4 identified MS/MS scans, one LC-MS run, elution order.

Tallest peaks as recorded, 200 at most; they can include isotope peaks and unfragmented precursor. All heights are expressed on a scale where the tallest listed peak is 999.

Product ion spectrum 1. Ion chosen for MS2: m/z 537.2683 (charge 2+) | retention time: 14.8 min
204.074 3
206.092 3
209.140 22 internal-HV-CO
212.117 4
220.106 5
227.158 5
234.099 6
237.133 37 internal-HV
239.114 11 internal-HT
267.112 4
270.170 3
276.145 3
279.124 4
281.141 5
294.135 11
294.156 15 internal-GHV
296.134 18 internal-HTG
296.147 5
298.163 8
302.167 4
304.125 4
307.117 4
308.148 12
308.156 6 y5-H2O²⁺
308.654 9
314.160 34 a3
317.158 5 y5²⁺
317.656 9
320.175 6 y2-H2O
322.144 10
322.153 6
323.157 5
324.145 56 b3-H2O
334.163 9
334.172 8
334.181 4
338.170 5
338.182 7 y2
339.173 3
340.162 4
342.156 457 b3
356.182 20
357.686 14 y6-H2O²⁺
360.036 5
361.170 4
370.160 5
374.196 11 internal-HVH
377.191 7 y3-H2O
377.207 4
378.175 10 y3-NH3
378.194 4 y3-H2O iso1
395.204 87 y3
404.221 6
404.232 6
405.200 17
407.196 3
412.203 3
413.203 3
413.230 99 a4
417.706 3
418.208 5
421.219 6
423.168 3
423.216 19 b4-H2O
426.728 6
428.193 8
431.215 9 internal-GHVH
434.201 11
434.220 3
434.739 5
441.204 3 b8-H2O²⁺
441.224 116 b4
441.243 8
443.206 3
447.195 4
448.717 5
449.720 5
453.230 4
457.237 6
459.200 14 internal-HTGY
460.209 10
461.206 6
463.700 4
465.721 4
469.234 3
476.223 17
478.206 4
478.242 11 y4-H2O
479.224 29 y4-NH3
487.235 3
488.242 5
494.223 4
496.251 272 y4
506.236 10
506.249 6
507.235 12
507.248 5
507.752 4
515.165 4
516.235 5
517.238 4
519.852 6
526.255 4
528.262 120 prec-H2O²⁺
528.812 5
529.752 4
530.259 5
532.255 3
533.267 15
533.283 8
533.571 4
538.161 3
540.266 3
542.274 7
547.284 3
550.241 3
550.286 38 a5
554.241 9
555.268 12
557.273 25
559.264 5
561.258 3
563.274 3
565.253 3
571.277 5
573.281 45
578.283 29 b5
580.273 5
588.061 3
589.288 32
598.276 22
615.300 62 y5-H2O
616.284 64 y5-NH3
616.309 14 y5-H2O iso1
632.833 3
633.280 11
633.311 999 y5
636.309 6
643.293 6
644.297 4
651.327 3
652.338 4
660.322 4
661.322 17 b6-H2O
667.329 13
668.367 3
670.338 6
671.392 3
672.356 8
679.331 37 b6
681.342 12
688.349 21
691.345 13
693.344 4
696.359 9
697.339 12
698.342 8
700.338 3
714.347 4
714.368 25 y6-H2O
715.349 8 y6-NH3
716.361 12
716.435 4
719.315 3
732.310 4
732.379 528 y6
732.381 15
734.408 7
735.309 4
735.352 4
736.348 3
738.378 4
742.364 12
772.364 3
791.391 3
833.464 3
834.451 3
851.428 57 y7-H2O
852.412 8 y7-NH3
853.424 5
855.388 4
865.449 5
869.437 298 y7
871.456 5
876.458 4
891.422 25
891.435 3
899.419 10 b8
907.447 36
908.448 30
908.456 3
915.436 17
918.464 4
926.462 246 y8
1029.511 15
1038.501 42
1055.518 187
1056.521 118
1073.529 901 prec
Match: FGHVHTGYR - 99%
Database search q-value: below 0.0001; Stretches of unproven order: none

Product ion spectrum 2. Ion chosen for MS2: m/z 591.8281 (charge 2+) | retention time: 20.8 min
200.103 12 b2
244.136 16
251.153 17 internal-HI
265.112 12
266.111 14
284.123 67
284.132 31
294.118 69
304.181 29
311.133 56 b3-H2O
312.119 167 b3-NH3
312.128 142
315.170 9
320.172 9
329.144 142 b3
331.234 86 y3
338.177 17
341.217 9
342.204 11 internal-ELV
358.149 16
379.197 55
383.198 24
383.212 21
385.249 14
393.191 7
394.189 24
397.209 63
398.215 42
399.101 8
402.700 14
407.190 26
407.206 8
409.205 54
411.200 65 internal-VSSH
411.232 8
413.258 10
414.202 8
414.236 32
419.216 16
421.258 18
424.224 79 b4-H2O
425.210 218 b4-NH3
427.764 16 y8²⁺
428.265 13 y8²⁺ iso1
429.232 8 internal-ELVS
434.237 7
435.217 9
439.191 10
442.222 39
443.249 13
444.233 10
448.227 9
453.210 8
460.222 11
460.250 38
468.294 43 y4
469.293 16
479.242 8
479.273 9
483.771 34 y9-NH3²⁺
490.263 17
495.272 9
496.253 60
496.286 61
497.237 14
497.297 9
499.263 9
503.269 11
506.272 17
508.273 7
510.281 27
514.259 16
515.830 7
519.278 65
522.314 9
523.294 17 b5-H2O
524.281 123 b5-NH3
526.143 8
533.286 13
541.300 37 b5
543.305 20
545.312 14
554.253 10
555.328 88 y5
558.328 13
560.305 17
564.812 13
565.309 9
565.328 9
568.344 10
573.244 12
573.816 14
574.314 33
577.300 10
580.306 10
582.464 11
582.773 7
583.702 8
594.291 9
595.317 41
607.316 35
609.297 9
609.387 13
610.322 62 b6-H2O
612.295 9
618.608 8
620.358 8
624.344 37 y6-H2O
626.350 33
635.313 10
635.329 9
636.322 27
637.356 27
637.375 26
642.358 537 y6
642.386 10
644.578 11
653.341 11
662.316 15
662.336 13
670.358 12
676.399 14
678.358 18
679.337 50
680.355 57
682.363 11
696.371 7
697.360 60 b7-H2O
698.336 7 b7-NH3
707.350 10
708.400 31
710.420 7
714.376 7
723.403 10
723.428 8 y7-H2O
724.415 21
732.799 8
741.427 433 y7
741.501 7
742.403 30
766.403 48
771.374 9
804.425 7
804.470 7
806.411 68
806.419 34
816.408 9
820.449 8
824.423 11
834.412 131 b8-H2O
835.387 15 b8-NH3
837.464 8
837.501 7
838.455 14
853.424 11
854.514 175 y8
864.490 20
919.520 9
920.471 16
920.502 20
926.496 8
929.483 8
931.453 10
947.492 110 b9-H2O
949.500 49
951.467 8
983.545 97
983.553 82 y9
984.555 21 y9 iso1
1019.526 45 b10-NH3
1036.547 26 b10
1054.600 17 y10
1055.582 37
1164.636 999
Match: QAELVSSHIAK - 99%
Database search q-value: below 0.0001; Stretches of unproven order: I9-A10

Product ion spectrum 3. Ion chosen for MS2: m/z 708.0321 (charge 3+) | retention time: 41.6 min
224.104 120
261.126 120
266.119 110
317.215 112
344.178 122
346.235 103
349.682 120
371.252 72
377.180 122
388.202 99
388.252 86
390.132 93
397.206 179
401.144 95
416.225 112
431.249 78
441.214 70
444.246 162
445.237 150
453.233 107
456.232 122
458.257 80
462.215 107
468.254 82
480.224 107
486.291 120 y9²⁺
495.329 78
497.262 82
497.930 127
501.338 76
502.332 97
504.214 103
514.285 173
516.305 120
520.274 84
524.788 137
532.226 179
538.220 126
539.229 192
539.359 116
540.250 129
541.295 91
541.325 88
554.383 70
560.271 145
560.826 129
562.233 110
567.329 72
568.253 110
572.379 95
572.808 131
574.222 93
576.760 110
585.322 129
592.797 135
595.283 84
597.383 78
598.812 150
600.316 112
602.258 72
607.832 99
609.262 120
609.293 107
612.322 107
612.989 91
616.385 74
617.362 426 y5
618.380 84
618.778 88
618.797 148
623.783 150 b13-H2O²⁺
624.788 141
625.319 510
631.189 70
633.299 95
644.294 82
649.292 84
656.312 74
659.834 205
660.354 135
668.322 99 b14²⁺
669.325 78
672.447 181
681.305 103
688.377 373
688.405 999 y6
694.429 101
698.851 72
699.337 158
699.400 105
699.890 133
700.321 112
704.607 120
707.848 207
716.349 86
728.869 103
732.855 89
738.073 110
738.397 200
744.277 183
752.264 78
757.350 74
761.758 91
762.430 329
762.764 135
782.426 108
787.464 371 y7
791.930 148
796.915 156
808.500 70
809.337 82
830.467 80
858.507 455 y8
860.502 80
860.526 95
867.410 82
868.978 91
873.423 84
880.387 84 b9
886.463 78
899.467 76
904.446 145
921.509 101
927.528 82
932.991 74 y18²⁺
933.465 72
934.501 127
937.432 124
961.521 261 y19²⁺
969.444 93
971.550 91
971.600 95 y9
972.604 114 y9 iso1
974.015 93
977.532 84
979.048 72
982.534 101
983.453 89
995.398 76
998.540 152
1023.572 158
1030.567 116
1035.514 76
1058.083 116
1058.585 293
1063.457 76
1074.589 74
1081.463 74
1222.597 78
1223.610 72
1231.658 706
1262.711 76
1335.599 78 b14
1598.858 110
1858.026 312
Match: EAGEGVAHEEAALAVALETVR - 90%
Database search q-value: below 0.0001; Stretches of unproven order: E1-A2, E4-E9, E10-A12, L17-R21

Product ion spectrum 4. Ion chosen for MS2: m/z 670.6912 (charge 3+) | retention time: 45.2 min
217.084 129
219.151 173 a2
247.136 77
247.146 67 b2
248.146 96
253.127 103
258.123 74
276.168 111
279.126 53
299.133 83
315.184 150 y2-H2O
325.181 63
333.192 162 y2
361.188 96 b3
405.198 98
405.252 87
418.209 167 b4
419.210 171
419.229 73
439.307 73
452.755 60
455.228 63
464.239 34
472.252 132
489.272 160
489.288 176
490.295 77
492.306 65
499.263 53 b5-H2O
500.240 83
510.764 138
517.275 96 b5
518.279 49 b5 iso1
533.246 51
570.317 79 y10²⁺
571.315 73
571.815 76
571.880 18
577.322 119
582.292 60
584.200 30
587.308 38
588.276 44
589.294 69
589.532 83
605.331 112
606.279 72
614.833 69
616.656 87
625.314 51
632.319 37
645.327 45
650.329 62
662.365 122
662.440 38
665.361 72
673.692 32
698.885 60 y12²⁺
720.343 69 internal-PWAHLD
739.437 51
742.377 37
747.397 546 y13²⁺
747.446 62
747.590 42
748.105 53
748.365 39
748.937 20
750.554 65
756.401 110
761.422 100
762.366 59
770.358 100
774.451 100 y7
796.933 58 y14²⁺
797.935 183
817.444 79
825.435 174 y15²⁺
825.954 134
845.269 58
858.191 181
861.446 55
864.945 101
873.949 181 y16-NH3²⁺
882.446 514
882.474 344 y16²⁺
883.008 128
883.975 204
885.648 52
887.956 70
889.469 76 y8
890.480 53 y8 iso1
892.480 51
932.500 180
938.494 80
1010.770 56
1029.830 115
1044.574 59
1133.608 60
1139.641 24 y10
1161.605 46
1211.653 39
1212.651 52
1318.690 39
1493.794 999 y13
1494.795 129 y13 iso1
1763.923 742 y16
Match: FVNGVPWAHLDIASVAWK - 99%
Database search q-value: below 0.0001; Stretches of unproven order: F1-V2, W7-A8, H9-L10, I12-A16, W17-K18

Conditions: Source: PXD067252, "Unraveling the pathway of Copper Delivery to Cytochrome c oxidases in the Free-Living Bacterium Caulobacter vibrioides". The specimen is from Caulobacter vibrioides NA1000. Sample conditions: strain: NA1000; material: whole cells. Proteins were digested with trypsin. Mass spectrometer used: timsTOF Pro.